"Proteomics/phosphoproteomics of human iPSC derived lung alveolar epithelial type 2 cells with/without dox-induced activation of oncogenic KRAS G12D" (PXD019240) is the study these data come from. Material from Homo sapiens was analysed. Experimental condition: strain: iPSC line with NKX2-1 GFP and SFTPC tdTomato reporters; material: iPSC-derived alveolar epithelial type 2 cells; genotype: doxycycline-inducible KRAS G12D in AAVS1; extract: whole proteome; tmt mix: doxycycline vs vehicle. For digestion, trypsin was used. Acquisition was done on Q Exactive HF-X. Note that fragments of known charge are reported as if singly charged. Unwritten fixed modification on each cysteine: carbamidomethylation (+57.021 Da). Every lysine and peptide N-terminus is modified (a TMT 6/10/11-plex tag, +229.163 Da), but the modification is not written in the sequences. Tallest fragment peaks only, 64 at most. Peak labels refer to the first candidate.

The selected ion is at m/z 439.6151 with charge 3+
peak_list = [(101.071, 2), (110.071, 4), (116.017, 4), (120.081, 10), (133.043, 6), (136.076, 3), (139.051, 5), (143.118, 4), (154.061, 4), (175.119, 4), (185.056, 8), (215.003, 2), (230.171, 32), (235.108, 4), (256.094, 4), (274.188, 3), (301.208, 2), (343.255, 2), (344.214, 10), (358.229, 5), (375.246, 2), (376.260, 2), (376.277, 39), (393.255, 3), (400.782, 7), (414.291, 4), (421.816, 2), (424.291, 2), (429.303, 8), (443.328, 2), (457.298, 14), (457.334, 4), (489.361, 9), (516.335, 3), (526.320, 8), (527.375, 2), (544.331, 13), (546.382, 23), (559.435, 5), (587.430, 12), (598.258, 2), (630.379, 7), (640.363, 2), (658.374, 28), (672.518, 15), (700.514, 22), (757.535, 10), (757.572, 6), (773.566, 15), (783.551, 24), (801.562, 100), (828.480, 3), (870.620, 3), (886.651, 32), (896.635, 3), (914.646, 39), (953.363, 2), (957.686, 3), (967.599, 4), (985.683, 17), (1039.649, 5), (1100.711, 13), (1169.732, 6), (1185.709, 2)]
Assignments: 230.171: tag ion, 344.214: b2, 376.277: y1, 429.303: a3, 457.298: b3, 489.361: y2, 516.335: a4, 526.320: b4-H2O, 544.331: b4, 546.382: y3, 630.379: a5, 640.363: b5-H2O, 658.374: b5, 828.480: b7
Suggested sequence: GGLSNLGIK
Confidence: confident, 99%
Matched intensity: 31% | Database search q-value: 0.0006 | Observed mass: 1315.823 Da